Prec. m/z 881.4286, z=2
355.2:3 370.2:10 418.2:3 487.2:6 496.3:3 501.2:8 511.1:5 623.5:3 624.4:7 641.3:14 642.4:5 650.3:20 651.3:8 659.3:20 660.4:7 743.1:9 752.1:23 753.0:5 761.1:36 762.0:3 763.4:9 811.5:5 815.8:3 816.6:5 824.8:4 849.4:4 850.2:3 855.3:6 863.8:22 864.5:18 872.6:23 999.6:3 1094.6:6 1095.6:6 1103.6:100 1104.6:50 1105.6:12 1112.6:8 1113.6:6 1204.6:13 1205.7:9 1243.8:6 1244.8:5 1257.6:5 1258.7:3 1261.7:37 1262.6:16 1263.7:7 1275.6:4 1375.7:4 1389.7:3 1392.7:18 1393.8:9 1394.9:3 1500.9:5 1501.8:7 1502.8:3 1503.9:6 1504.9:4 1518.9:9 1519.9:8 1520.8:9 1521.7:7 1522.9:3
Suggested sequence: IQQMGTPQDIYNEPK
Assignment confidence: 0.99
Also possible: none in contention
PTMs: none | Formula: C76H120N20O26S | Explained intensity: 76% | Bonds covered: 10 of 14 | Organism: Clostridioides difficile | Observed mass: 1760.843 Da
Peak identities: 487.2 (y4+), 650.3 (y5+), 763.4 (y6+), 1103.6 (y9+), 1204.6 (y10+), 1261.7 (y11+), 1392.7 (y12+), 1520.8 (y13+), 761.1 (y13++), 370.2 (b3+), 501.2 (b4+), 659.3 (b6+), 999.6 (b9+), 1112.6 (b10+), 1275.6 (b11+), 1389.7 (b12+), 1518.9 (b13+), 355.2 (y3-H2O+), 1243.8 (y11-H2O+), 1375.7 (y12-NH3+), 752.1 (y13-H2O++), 641.3 (b6-H2O+), 1094.6 (b10-H2O+), 1257.6 (b11-H2O+), 1501.8 (b13-NH3+), 872.6 (precursor-H2O++), 651.3 (y5+ isotope), 660.4 (b6+ isotope), 1104.6 (y9+ isotope), 1113.6 (b10+ isotope), 1205.7 (y10+ isotope), 1244.8 (y11-H2O+ isotope), 1262.6 (y11+ isotope), 1393.8 (y12+ isotope), 1519.9 (b13+ isotope), 1521.7 (y13+ isotope)

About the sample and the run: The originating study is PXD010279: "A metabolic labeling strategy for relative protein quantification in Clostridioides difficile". Sample species: Clostridioides difficile 630. Sample details: strain: 630Δerm; material: cells; extract: cytosolic protein fraction; medium: brain heart infusion (BHI) complex medium; time: late exponential phase; internal standard: 15N-labelled cells grown on 15N-CDCM. Proteins were cut into peptides with trypsin. The instrument was LTQ Orbitrap Velos, and the fragmentation method was CID. Low-resolution MS/MS; allow 0.5 m/z on fragment masses.